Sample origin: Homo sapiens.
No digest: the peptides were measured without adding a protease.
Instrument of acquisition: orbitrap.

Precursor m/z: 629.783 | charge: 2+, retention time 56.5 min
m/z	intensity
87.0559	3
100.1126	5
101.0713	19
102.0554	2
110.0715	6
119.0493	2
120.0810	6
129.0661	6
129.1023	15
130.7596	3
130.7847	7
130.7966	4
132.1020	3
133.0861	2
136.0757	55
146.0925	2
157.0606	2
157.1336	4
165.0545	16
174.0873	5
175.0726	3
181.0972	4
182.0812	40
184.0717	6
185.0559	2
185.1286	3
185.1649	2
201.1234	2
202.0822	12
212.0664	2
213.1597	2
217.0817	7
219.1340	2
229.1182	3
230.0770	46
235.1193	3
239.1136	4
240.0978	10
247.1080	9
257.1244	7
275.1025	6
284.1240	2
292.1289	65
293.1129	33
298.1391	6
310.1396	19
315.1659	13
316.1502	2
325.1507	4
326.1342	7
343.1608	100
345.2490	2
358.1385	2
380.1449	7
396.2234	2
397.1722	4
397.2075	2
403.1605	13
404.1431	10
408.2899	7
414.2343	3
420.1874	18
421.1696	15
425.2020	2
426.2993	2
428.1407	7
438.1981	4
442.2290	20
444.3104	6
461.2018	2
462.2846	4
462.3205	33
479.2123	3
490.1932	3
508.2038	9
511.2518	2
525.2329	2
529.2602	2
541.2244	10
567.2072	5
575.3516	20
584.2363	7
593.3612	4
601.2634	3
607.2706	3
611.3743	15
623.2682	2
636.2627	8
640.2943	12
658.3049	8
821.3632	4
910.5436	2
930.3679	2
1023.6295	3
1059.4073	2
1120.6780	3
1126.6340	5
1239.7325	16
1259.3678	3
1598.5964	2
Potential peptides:
1) NDLVSEYQQY	0.99
Modifications: none; Molecular formula: C55H79N13O21; Theoretical neutral mass: 1257.5513 Da; Intensity explained: 62%; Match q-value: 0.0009; Observed mass: 1257.551 Da
Annotated peaks: b3 (343.1608), y2-H2O (292.1289), imm Y (136.0757), b2 (230.0770), y1 (182.0812), y2-NH3 (293.1129), b4 (442.2290), imm Q (101.0713), y2 (310.1396), y3-H2O (420.1874), y3-NH3 (421.1696), a3 (315.1659), b6-H2O (640.2943), a2 (202.0822), internal-SEYQ (508.2038), b6 (658.3049), y4-NH3 (584.2363), internal-SEY (380.1449), internal-QQ (257.1244), b3-NH3 (326.1342), internal-SE (217.0817), internal-VSE-H2O (298.1391), y3 (438.1981), b3-H2O (325.1507), b7 (821.3632), a4 (414.2343), a1 (87.0559), internal-DL (229.1182), y4 (601.2634), internal-VSEY (479.2123), internal-LV-CO (185.1649), internal-LV (213.1597), internal-DL-CO (201.1234), b5 (529.2602), internal-VSE (316.1502), imm E (102.0554), b5-H2O (511.2518), b2-H2O (212.0664), b4-NH3 (425.2020)